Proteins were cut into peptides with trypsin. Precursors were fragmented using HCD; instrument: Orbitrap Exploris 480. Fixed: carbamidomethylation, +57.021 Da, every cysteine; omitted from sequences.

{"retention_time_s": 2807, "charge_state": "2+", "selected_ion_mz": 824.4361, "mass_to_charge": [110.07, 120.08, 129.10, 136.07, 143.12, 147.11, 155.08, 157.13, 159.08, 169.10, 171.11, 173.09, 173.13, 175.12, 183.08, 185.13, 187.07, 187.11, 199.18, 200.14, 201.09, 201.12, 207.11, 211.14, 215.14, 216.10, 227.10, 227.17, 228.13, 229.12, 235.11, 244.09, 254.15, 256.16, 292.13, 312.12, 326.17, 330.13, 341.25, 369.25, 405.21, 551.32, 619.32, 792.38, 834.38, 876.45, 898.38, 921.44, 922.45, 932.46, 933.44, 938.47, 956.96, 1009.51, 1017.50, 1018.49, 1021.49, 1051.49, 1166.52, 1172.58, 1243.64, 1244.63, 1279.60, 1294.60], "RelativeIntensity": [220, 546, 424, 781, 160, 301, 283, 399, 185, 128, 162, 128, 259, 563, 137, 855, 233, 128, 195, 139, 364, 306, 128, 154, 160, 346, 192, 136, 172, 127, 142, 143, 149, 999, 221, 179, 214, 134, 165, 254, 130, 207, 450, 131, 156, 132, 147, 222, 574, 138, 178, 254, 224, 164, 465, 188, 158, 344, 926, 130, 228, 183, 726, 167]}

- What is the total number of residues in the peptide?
  Residue count: 15.

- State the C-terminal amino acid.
  Arginine, R.

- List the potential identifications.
  - IAALLDEGSFVELDR 0.99

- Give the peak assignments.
  120.08 → imm(F)
157.13 → a2
175.12 → y1
185.13 → b2
256.16 → b3
292.13 → internal GSF
341.25 → a4
369.25 → b4
922.45 → y8
1051.49 → y9
1166.52 → y10
1279.60 → y11

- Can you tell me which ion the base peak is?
  The peak at m/z 256.16 belongs to b3, i.e. the first 3 residues (IAA), charge 1+.

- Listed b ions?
  b2, b3 and b4.

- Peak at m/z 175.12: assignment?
  The signal at m/z 175.12 corresponds to y1, namely the last residue (R), charge 1+.

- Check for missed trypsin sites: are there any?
  No.